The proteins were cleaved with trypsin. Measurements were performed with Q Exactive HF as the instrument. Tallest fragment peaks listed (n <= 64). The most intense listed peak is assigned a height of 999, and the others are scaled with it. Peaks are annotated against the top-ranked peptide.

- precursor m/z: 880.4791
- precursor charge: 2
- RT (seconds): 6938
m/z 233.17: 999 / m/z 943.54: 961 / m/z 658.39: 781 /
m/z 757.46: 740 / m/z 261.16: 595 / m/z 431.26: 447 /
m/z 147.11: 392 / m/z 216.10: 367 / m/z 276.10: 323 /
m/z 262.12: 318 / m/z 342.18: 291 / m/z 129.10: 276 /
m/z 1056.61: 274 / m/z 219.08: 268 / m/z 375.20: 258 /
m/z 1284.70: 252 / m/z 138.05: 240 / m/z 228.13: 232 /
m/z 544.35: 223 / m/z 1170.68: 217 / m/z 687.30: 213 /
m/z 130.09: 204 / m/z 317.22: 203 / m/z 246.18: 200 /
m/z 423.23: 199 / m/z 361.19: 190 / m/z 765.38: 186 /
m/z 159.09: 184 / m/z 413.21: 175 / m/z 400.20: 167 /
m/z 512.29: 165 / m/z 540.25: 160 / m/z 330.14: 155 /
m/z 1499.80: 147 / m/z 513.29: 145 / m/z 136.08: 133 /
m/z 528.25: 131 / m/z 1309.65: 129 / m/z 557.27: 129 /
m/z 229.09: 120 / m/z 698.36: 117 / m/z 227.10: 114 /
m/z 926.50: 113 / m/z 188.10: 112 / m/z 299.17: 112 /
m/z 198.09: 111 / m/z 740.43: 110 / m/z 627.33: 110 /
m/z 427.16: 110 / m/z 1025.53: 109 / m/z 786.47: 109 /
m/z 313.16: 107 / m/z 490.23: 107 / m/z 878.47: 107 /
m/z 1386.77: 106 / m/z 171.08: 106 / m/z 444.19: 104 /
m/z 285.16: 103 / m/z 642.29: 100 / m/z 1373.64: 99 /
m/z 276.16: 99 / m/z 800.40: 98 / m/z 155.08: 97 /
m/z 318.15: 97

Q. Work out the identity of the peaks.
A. 147.11 [y1] | 246.18 [y2] | 317.22 [y3] | 431.26 [y4] | 544.35 [y5] | 658.39 [y6] | 757.46 [y7] | 943.54 [y8] | 1056.61 [y9] | 1284.70 [y11] | 1499.80 [y13] | 261.16 [b2] | 375.20 [b3] | 129.10 [y1-H2O] | 130.09 [y1-NH3] | 740.43 [y7-NH3] | 926.50 [y8-NH3] | 687.30 [b6-NH3] | 800.40 [b7-NH3] | 233.17 [a2] | 188.10 [internal-NT-CO] | 198.09 [internal-NT-H2O] | 216.10 [internal-NT] | 228.13 [internal-NL] | 229.09 [internal-NN] | 262.12 [internal-FN] | 285.16 [internal-NAV] | 299.17 [internal-LNA] | 330.14 [internal-NTN] | 342.18 [internal-NNL] | 400.20 [internal-WVN] | 413.21 [internal-NLNA] | 444.19 [internal-NTNN] | 513.29 [internal-NLWV] | 159.09 [Imm-W]

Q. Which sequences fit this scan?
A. IFNTNNLWVNLNAVK
P(correct): 99%
Likely co-fragmented peptide: AM[Oxidation]GIM[Oxidation]NSFINDIFEK, 2+, precursor 881.41. Ions: 219.08 [b2] | 276.10 [b3] | 276.16 [y2] | 423.23 [y3] | 765.38 [y6] | 878.47 [y7] | 1025.53 [y8] | 1373.64 [y11]